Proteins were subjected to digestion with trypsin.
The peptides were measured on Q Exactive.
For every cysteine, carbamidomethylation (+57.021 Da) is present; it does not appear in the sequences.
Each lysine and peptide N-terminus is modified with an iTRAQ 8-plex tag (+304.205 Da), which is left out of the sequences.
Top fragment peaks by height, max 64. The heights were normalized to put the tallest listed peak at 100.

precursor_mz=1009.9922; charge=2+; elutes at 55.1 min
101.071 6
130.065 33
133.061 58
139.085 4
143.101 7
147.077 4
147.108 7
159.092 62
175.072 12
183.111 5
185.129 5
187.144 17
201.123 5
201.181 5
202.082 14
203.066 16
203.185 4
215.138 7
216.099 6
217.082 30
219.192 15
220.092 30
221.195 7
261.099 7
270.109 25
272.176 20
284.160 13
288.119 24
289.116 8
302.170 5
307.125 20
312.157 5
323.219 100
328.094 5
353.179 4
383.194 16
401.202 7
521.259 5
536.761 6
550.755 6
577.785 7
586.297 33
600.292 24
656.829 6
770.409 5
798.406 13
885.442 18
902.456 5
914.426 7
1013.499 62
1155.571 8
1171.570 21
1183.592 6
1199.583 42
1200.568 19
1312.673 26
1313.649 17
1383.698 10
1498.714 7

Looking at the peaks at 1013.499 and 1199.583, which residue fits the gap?
That is a gap of 186.084, so it matches tryptophan (W) (residue mass 186.079).

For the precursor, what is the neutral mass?
It comes to 2017.970 Da, via (m/z − 1.00728) × 2.

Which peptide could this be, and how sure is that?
{"VCSFSQWIADTISSN": "high, 99%"}

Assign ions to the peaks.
{"1013.499": "b6", "159.092": "immonium W", "133.061": "y1", "1199.583": "b7", "217.082": "int DT", "220.092": "y2", "1312.673": "b8", "270.109": "int ADT-H2O", "288.119": "int ADT", "307.125": "y3", "885.442": "b5", "187.144": "int TI-CO", "203.066": "y2-NH3", "202.082": "y2-H2O", "798.406": "b4", "284.160": "int TIS-H2O", "175.072": "int SS", "1383.698": "b9", "289.116": "y3-H2O", "401.202": "int IADT", "215.138": "int TI", "1498.714": "b10", "101.071": "immonium Q", "216.099": "int SQ", "201.123": "int IS", "185.129": "int IA", "302.170": "int TIS", "521.259": "y5", "183.111": "int IS-H2O", "147.077": "int SS-CO"}

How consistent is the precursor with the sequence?
Error -1.2 ppm vs. calculated m/z 1009.9934.

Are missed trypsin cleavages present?
None.